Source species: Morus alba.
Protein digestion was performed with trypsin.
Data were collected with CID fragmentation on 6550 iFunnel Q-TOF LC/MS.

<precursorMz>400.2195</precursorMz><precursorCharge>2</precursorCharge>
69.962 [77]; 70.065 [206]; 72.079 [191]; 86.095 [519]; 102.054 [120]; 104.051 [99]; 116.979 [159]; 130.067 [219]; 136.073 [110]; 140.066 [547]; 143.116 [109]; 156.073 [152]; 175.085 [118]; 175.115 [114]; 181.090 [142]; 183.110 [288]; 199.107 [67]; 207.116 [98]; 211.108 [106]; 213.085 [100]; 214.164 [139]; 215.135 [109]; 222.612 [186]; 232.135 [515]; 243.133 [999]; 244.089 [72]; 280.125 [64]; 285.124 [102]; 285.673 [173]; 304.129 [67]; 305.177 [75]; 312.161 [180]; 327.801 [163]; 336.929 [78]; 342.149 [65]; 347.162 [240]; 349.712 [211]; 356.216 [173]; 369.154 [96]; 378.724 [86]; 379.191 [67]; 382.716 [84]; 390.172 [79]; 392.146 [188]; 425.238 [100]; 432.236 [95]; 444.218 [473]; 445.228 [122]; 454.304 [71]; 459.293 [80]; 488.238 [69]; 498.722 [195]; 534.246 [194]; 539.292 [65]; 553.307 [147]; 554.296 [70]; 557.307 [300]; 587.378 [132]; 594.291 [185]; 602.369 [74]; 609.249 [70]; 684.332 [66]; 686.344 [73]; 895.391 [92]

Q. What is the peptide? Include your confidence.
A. IEIPN(deam)GR (0.95)

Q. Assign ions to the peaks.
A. 70.065 = immonium P, 86.095 = immonium L/I, 102.054 = immonium E, 215.135 = a2, 222.612 = y4^2, 243.133 = b2, 347.162 = y3, 356.216 = b3, 444.218 = y4, 557.307 = y5, 686.344 = y6